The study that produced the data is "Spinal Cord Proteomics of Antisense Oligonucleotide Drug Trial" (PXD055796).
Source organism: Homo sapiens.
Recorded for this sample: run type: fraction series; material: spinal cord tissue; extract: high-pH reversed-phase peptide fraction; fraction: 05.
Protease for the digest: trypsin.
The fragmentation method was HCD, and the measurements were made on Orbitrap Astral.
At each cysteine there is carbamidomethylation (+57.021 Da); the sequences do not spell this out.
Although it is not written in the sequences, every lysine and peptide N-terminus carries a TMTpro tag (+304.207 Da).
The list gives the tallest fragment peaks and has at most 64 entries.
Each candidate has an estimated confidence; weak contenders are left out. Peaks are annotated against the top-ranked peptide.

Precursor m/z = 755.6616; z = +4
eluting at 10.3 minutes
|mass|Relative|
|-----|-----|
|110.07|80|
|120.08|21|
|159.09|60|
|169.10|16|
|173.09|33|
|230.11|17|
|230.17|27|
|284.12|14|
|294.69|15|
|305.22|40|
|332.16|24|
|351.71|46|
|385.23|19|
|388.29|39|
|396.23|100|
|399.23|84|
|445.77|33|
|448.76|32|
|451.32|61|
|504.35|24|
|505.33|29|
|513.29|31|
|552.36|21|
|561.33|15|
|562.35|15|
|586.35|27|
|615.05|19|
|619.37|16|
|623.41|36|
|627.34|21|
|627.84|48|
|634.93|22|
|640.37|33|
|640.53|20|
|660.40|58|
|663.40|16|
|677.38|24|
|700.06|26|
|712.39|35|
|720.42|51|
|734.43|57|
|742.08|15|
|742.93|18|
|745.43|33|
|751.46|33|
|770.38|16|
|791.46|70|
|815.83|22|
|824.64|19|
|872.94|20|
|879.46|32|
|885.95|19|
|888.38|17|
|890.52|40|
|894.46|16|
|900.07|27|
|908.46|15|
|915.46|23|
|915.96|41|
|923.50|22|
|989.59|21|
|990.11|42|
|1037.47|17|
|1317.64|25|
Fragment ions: 451.32 [y(1)], 552.36 [y(2)], 623.41 [y(3)], 751.46 [y(4)], 915.96 [y(13) 2+], 505.33 [b(2)], 720.42 [b(4)], 791.46 [b(5)], 890.52 [b(6)], 989.59 [b(7)], 734.43 [y(4)-NH3], 445.77 [y(5)-NH3 2+], 332.16 [internal PAY], 120.08 [imm. F]
Putative peptide: TVTNAVVTVPAYFN(deam)DSQRQATK [moderate, 65%]; else TVTNAVVTVPAYFNDSQ(deam)RQATK [very weak, 20%]
Source protein: Heat shock cognate 71 kDa protein (HSPA8, P11142)
Protein positions: 138-159
Taxon: Homo sapiens